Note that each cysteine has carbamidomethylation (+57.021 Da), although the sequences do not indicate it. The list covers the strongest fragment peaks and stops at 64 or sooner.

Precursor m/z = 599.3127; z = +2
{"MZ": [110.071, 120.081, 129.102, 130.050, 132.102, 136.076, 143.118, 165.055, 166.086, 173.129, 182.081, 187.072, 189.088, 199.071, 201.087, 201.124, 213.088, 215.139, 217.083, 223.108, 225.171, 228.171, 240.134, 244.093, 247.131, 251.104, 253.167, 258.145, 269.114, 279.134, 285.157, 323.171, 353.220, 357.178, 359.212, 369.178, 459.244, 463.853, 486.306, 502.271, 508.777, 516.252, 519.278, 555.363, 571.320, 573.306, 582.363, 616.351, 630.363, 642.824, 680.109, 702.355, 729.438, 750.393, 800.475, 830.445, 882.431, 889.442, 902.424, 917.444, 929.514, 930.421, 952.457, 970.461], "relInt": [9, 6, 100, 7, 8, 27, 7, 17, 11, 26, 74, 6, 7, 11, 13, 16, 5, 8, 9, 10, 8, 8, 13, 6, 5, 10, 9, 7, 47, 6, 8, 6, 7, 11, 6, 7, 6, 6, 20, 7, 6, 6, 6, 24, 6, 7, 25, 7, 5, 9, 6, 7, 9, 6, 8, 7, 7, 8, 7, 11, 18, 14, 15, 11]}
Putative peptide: VKMKEIAESY (confidence 0.98)
Intensity explained: 29%; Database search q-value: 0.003; Species: Caenorhabditis elegans; Precursor neutral mass: 1196.611 Da
Assignments: 182.081 [y1], 269.114 [y2], 136.076 [imm Y], 929.514 [b8], 970.461 [y8], 251.104 [y2-H2O], 729.438 [b6], 228.171 [b2], 800.475 [b7], 502.271 [int(MKEI)], 616.351 [b5], 508.777 [b9(2+)], 359.212 [b3]

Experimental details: Source species: Caenorhabditis elegans. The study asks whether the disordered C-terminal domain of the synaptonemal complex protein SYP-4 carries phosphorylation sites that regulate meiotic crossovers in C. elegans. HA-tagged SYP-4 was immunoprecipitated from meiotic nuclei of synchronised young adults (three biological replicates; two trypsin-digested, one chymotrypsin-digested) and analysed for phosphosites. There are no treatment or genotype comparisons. Sample details: strain: syp-4::ha(ie29); gfp::cosa-1(meIs8); genotype: HA-tagged SYP-4, GFP-tagged COSA-1; material: meiotic nuclei from germline; time: young adult (48 hours after L1); medium: peptone-enriched nematode growth medium with E. coli OP50; treatment: bait: anti-HA antibody (SYP-4::HA); extract: anti-HA immunoprecipitation, in-gel digestion. The protein sample was treated with chymotrypsin for digestion.